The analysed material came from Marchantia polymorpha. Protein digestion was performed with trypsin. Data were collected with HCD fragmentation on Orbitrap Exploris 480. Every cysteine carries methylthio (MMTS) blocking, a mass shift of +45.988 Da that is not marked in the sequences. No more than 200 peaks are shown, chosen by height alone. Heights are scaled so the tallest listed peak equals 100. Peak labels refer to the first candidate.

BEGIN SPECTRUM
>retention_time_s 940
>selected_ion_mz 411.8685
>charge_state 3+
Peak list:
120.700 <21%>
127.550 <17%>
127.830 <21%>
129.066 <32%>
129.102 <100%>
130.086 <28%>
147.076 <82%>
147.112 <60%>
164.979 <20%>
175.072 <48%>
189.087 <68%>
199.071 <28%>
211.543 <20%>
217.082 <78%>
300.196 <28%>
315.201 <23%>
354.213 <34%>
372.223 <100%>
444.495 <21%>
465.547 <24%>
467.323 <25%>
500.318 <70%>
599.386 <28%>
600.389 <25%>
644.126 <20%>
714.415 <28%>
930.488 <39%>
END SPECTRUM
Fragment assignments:
mz,ion
129.102,y1-H2O
130.086,y1-NH3
147.076,a2
147.112,y1
175.072,b2
189.087,int. SE-CO
199.071,int. SE-H2O
217.082,int. SE
300.196,y6 2+
315.201,y3
354.213,y4-H2O
372.223,y4
500.318,y5
599.386,y6
714.415,y7
930.488,y9
Sequence: SSEDTDVKGPAK [0.99]
Mods: none
Error: -3.9 ppm
Intensity explained: 77%
Measured neutral mass: 1232.584 Da